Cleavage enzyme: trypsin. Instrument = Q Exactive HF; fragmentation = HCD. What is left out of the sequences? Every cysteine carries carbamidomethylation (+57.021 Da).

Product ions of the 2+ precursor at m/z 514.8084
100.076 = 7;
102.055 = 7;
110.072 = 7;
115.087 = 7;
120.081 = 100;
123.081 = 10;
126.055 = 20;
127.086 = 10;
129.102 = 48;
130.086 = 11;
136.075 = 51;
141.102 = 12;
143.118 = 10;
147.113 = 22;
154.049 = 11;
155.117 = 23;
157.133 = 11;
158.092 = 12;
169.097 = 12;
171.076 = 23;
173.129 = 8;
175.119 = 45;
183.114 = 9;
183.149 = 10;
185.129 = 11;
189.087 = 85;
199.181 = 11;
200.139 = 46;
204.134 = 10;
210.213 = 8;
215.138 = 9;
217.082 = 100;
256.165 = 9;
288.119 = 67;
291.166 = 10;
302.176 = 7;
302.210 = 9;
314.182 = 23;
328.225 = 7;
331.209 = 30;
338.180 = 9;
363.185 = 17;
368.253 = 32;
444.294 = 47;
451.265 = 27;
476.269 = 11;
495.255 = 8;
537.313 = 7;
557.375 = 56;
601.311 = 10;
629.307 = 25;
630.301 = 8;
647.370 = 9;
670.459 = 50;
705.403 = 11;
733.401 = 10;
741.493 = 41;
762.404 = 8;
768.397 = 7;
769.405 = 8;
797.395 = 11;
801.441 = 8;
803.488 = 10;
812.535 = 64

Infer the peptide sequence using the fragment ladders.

The precursor m/z of 514.8084 at charge 2+ translates to a neutral mass of 1027.602 Da.

y series (read from the C-terminus; start 19.018, water plus a proton):
y1 175.119: +156.101 = R
y? 331.209: +156.090 = a gap consistent with R, or G + V
y? 444.294: +113.085 = L/I
y? 557.375: +113.081 = L/I
y? 670.459: +113.084 = L/I
y? 741.493: +71.034 = A
y? 812.535: +71.042 = A
Taking the last y ion from MH+ leaves 216.07 = a gap consistent with D + T, or E + S

Stepping through the b ions from the N-terminus, beginning from a proton (1.007):
b2 217.082: +216.075 = a gap consistent with D + T, or E + S
b3 288.119: +71.037 = A

Result: (216.075 Da)AALLL(156.090 Da)R, incomplete where a mass is shown. Any L could be I.

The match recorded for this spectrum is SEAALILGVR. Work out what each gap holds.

- SE: calculated 216.075, observed 216.075
- GV: calculated 156.090, observed 156.090
The peptide's calculated mass is 1027.603 Da.

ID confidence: 99%
What each peak is: {"imm(E)": 102.055, "int. AL-CO": 157.133, "y1-NH3": 158.092, "y1": 175.119, "int. AL": 185.129, "a2": 189.087, "b2": 217.082, "int. AAL": 256.165, "b3": 288.119, "y3-NH3": 314.182, "y3": 331.209, "y4": 444.294, "y5": 557.375, "y6": 670.459, "y7": 741.493, "y8": 812.535}